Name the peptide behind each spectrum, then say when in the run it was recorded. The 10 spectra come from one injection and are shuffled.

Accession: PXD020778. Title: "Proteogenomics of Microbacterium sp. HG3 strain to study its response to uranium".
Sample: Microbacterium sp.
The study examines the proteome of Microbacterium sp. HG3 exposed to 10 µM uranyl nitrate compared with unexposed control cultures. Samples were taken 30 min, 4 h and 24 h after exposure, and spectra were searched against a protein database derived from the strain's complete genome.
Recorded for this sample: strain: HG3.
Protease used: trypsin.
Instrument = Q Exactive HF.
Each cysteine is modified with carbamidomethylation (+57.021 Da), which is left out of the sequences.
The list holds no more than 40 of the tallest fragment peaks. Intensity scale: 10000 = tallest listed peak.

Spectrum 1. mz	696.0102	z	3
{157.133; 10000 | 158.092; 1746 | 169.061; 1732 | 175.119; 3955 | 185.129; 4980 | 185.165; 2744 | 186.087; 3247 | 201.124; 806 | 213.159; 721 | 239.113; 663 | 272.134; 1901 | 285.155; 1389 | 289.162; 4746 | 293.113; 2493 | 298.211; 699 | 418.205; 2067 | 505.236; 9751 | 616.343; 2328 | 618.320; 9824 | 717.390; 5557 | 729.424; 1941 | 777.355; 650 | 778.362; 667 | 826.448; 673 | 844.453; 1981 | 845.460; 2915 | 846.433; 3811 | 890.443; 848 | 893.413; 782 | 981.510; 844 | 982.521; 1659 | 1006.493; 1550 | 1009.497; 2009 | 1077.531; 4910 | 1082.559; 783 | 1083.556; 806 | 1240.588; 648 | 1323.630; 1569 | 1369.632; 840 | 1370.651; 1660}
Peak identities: {"y1": 175.119, "y2": 289.162, "y3": 418.205, "y4": 505.236, "y5": 618.320, "y6": 717.390, "y7": 846.433, "y8": 1009.497, "y11": 1323.630, "b2": 185.129, "b3": 298.211, "b9": 1006.493, "b10": 1077.531, "b11": 1240.588, "b12": 1369.632, "y1-NH3": 158.092, "y2-NH3": 272.134, "a2": 157.133, "internal-VI-CO": 185.165, "internal-IS": 201.124, "internal-VI": 213.159, "internal-YE": 293.113}
Top hit: ALIEQAHNEAYEVISENR - secure
Probable co-eluting peptide: DRGTSM(ox)LLITHDLGLAAER (3+, m/z 695.70): y6 616.343, y7 729.424, b7 777.355, y8 844.453, b8 890.443, y9 981.510, y10 1082.559
tR = 61.6 min

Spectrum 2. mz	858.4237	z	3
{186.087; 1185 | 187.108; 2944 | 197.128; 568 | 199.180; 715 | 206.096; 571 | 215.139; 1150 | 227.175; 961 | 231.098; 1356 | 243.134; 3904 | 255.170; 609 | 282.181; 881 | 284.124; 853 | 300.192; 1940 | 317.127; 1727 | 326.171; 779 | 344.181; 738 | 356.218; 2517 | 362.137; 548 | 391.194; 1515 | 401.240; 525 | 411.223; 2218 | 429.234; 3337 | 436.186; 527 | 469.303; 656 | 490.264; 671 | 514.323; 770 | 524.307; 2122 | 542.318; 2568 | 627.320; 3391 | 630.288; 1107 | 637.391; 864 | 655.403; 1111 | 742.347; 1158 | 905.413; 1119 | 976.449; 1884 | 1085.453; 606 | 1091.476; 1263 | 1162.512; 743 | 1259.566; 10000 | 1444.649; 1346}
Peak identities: {"y3": 391.194, "y4": 490.264, "y5": 627.320, "y6": 742.347, "y7": 905.413, "y8": 976.449, "y9": 1091.476, "y10": 1162.512, "y11": 1259.566, "y11²⁺": 630.288, "y13": 1444.649, "b2": 187.108, "b3": 300.192, "b4": 429.234, "b5": 542.318, "b6": 655.403, "b3-H2O": 282.181, "b4-H2O": 411.223, "b5-H2O": 524.307, "b6-H2O": 637.391, "a4": 401.240, "a5": 514.323, "internal-GQ": 186.087, "internal-LT-H2O": 197.128, "internal-LI-CO": 199.180, "internal-LT": 215.139, "internal-LI": 227.175, "internal-TE": 231.098, "internal-IE": 243.134, "internal-PAD": 284.124, "internal-MGQ": 317.127, "internal-LTE-H2O": 326.171, "internal-LTE": 344.181, "internal-IEL": 356.218, "internal-TEM": 362.137, "internal-IELI": 469.303}
Top hit: SVIELILTEMGQPADAYDHVTDR - secure
tR = 118.5 min

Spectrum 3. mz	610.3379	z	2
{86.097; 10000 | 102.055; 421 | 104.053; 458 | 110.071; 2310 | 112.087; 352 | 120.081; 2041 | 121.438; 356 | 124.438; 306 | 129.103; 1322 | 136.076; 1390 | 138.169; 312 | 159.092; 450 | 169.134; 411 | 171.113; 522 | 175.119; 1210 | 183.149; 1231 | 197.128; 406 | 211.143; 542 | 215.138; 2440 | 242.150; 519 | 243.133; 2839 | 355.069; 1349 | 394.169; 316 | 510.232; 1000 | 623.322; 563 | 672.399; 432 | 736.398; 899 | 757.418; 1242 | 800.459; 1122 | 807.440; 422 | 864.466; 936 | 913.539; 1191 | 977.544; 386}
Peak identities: {"y1": 175.119, "y4": 510.232, "y5": 623.322, "y6": 736.398, "y7": 807.440, "y8": 864.466, "y9": 977.544, "b2": 243.133, "y6-CH4SO": 672.399, "y8-CH4SO": 800.459, "y9-CH4SO": 913.539, "a2": 215.138, "internal-LG": 171.113, "internal-LGA": 242.150, "imm. L/I": 86.097, "imm. E": 102.055, "imm. M": 104.053, "imm. R-NH3": 112.087}
Top hit: IELGALLTM(ox)SR - secure
tR = 77.9 min

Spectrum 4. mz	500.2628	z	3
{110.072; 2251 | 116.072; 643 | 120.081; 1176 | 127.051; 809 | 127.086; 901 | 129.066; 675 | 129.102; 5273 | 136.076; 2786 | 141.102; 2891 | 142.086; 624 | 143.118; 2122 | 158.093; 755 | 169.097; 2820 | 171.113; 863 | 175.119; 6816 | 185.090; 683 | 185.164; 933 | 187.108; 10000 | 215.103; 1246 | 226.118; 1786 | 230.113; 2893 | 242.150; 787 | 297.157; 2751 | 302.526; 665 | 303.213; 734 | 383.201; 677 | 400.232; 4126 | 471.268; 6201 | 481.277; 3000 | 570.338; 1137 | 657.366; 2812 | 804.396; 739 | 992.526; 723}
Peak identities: {"y1": 175.119, "y3": 400.232, "y4": 471.268, "y5": 570.338, "y6": 657.366, "y7": 804.396, "b2": 215.103, "y1-NH3": 158.093, "y3-NH3": 383.201, "a2": 187.108, "internal-AG": 129.066, "internal-PA-CO": 141.102, "internal-VA-CO": 143.118, "internal-PA": 169.097, "internal-VA": 171.113, "internal-PQ": 226.118, "internal-GAL": 242.150, "internal-APQ": 297.157, "internal-PAGALA": 481.277}
Top hit: DVPAGALAM(ox)SVAPQR - secure
tR = 52.6 min

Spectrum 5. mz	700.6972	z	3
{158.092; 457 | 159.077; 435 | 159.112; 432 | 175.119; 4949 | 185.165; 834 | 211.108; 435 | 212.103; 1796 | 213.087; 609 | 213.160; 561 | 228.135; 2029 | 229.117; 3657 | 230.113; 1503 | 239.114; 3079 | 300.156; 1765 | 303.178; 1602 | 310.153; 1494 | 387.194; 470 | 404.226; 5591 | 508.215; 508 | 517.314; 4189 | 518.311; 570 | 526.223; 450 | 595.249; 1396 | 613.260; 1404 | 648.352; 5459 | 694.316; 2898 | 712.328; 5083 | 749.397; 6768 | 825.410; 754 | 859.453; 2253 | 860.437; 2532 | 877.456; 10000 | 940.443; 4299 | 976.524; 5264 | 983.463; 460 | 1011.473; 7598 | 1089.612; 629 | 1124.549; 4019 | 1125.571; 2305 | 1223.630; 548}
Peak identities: {"y1": 175.119, "y2": 303.178, "y3": 404.226, "y4": 517.314, "y5": 648.352, "y6": 749.397, "y7": 877.456, "y8": 976.524, "y9": 1089.612, "b2": 239.114, "b3": 310.153, "b5": 526.223, "b6": 613.260, "b7": 712.328, "b8": 825.410, "b9": 940.443, "b10": 1011.473, "b11": 1124.549, "b12": 1223.630, "y1-NH3": 158.092, "y3-NH3": 387.194, "y7-H2O": 859.453, "y7-NH3": 860.437, "b5-H2O": 508.215, "b6-H2O": 595.249, "b7-H2O": 694.316, "internal-AS": 159.077, "internal-VL-CO": 185.165, "internal-QT-H2O": 212.103, "internal-VL": 213.160, "internal-VQ": 228.135, "internal-LD": 229.117, "internal-QT": 230.113, "internal-LDA": 300.156}
Top hit: THASESVLDALVQTMITQR - secure
tR = 107.3 min

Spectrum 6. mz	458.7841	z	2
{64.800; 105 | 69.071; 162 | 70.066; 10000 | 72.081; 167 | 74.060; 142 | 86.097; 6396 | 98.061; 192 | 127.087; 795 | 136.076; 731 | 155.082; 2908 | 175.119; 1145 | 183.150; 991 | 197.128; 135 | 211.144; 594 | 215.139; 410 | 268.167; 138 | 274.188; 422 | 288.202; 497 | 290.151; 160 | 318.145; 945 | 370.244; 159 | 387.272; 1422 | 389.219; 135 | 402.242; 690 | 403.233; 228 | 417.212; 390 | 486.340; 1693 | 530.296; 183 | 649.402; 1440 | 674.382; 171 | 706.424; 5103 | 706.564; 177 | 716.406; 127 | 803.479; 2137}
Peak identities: {"y1": 175.119, "y2": 274.188, "y3": 387.272, "y4": 486.340, "y5": 649.402, "y6": 706.424, "y7": 803.479, "y7²⁺": 402.242, "b2": 211.144, "b3": 268.167, "b5": 530.296, "y3-NH3": 370.244, "a2": 183.150, "internal-PG-CO": 127.087, "internal-PG": 155.082, "internal-PGY": 318.145, "internal-PGYV": 417.212, "imm. P": 70.066, "imm. V": 72.081, "imm. L/I": 86.097, "imm. Y": 136.076}
Top hit: IPGYVLVR - secure
tR = 51.4 min

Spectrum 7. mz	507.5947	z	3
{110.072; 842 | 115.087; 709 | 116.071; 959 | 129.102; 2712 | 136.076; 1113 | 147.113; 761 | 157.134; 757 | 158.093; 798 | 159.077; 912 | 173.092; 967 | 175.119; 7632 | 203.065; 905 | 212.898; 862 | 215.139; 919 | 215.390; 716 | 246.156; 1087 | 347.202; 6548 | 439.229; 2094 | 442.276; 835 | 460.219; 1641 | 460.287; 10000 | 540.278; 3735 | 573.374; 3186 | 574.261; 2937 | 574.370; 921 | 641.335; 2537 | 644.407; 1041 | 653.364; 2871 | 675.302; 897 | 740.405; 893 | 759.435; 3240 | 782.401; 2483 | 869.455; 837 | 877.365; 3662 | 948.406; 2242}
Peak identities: {"y1": 175.119, "y2": 246.156, "y3": 347.202, "y4": 460.287, "y5": 573.374, "y6": 644.407, "y7": 759.435, "b4": 460.219, "b5": 574.261, "b6": 675.302, "b8": 877.365, "b9": 948.406, "y1-NH3": 158.093, "y4-H2O": 442.276, "internal-TA": 173.092, "internal-SD": 203.065, "internal-LT": 215.139}
Top hit: SRTDNTSDALLTAR - secure
tR = 24.1 min

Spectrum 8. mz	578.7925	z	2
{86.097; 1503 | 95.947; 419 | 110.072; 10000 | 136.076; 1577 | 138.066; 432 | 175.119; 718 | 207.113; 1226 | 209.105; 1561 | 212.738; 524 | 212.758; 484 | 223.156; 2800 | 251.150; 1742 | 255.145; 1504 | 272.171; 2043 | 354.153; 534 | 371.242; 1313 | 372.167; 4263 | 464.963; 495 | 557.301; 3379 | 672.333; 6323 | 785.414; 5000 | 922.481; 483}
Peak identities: {"y1": 175.119, "y2": 272.171, "y3": 371.242, "y5": 557.301, "y6": 672.333, "y7": 785.414, "y8": 922.481, "b3": 372.167, "y2-NH3": 255.145, "b3-H2O": 354.153, "a2": 207.113, "internal-AH": 209.105, "internal-HI-CO": 223.156, "internal-HI": 251.150, "imm. L/I": 86.097, "imm. H": 110.072, "imm. Y": 136.076}
Top hit: YAHIDGEVPR - secure
tR = 19.9 min

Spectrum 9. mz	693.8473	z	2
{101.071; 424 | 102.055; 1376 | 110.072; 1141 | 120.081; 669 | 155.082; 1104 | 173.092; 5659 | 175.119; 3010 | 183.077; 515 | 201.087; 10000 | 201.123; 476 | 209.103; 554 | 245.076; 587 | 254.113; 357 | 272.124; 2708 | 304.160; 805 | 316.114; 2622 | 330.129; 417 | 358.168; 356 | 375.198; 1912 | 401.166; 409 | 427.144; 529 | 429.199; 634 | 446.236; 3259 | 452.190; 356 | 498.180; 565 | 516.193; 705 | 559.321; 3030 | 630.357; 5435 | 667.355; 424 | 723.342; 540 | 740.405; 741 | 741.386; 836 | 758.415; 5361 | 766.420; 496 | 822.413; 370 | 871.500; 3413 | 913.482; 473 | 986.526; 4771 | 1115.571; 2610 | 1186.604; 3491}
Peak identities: {"y1": 175.119, "y2": 304.160, "y3": 375.198, "y4": 446.236, "y5": 559.321, "y6": 630.357, "y7": 758.415, "y8": 871.500, "y9": 986.526, "y10": 1115.571, "y11": 1186.604, "b2": 201.087, "b3": 272.124, "b4": 401.166, "b5": 516.193, "y3-NH3": 358.168, "y7-H2O": 740.405, "y7-NH3": 741.386, "b2-H2O": 183.077, "b3-H2O": 254.113, "b5-H2O": 498.180, "a2": 173.092, "internal-ED": 245.076, "internal-AED": 316.114, "internal-EAE": 330.129, "internal-AEDL": 429.199, "imm. Q": 101.071, "imm. E": 102.055}
Top hit: AEAEDLQALAAER - secure
Probable co-eluting peptide: HANEISAVTNQFVNSYKR (3+, m/z 693.35): b2 209.103, b4 452.190, y5 667.355, b7 723.342, y6 766.420, b8 822.413, y7 913.482
tR = 52.8 min

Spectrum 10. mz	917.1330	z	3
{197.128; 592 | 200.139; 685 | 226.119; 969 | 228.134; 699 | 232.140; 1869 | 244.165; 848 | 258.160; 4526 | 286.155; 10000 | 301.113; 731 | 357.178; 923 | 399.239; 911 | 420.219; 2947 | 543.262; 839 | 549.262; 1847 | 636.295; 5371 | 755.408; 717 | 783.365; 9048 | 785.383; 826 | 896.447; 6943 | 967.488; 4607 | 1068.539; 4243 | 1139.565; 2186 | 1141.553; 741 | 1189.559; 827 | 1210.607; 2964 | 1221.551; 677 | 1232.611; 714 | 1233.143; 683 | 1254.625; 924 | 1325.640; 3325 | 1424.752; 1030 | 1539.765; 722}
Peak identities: {"y2": 232.140, "y4": 420.219, "y5": 549.262, "y6": 636.295, "y7": 783.365, "y8": 896.447, "y9": 967.488, "y10": 1068.539, "y11": 1139.565, "y12": 1210.607, "y13": 1325.640, "y23²⁺": 1232.611, "b2": 286.155, "b3": 399.239, "b6": 755.408, "b12": 1424.752, "a2": 258.160, "internal-LN-CO": 200.139, "internal-LN": 228.134, "internal-LNE": 357.178}
Top hit: VWLNEIIERDGVDAATALFSESTGR - secure
tR = 122.7 min